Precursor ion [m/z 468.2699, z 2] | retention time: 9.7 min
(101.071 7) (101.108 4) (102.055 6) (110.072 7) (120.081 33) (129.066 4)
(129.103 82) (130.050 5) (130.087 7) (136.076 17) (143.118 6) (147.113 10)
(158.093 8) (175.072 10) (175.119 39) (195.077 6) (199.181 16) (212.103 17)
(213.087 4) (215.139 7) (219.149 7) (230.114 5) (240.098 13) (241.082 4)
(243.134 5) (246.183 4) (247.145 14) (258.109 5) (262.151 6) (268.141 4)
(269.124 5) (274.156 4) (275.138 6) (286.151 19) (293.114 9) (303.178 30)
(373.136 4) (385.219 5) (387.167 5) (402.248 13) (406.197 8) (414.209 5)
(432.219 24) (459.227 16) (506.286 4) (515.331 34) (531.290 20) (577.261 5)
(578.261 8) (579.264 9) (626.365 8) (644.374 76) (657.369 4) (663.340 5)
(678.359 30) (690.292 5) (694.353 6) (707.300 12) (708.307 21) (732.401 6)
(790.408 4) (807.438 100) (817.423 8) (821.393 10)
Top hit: KYELVQR, firm
Theoretical neutral mass: 934.5236 Da; Error: +1.7 ppm; Explained intensity: 46%; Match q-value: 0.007; Protein: Importin subunit beta-1 (KPNB1, Q9FJD4); Residues: 75-81; Organism: Arabidopsis thaliana; Residues whose order the peaks leave open: none
Fragment ions:
- y6, 807.44
- y5, 644.37
- y1, 175.12
- y4, 515.33
- y2, 303.18
- y2-NH3, 286.15
- Y immonium, 136.08
- y3, 402.25
- YE internal, 293.11
- YEL internal, 406.20
- y1-NH3, 158.09
- y5-H2O, 626.37
- Q immonium, 101.07
- EL-CO internal, 215.14
- E immonium, 102.06
- b2-NH3, 275.14
- y3-NH3, 385.22
- EL internal, 243.13
- a1, 101.11
- y6-NH3, 790.41
- b2-H2O, 274.16

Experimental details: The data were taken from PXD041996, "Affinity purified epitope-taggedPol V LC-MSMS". Origin (species): Arabidopsis thaliana. Anti-FLAG affinity purification of Pol V from T87 cells, anion exchange, filter-aided urea/IAA processing, trypsin digestion; C18 nanoLC 60 min gradient, Q Exactive data-dependent top 10 HCD. Proteins were proteolysed with trypsin. Setup: Q Exactive, HCD.